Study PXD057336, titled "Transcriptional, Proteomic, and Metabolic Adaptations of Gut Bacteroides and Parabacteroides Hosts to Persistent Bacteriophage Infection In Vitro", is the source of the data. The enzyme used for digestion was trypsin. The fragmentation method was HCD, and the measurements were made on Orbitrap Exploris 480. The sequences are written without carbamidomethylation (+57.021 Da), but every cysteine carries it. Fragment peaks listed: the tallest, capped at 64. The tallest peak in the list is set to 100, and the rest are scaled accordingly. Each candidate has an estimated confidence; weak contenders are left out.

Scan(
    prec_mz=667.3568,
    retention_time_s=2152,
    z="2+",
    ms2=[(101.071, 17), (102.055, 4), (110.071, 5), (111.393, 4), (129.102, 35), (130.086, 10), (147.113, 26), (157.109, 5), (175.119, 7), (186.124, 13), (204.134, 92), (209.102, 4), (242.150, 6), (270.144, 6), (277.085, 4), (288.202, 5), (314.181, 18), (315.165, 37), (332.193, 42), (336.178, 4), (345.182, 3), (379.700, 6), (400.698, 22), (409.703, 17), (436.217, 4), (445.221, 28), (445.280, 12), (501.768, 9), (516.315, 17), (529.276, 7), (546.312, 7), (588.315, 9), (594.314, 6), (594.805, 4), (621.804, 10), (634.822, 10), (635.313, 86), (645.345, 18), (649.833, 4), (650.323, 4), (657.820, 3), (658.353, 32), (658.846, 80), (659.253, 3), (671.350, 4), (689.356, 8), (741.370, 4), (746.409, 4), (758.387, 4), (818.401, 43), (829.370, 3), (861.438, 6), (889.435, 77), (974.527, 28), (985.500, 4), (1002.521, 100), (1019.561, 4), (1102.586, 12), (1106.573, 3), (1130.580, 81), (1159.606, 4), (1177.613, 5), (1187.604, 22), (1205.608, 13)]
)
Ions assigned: 1002.521 b10 | 204.134 y2 | 1130.580 b11 | 658.846 precursor-17^2+ | 889.435 b9 | 818.401 b8 | 332.193 y3 | 315.165 y3-17 | 129.102 y1-18 | 658.353 precursor-18^2+ | 974.527 a10 | 445.221 b9^2+ | 147.113 y1 | 1187.604 b12 | 400.698 b8-18^2+ | 314.181 y6-18^2+ | 101.071 imm(Q) | 409.703 b8^2+ | 516.315 y5 | 186.124 y2-18 | 445.280 y4 | 1102.586 a11 | 130.086 y1-17 | 588.315 b6 | 501.768 b10^2+ | 689.356 b7 | 594.314 b12^2+ | 242.150 int LQ | 861.438 a9 | 1177.613 y12 | 336.178 b7-18^2+ | 746.409 y7 | 102.055 imm(E) | 671.350 b7-18 | 985.500 b10-17 | 1159.606 y12-18 | 436.217 b9-18^2+ | 345.182 b7^2+ | 1106.573 y11
Call: RATTSATEALQGK
Posterior probability: 99%
Modified residues: none | Chemical formula: C54H96N18O21 | Calculated monoisotopic mass: 1332.6997 Da | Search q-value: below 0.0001 | Residues the ladder does not order: T3-A6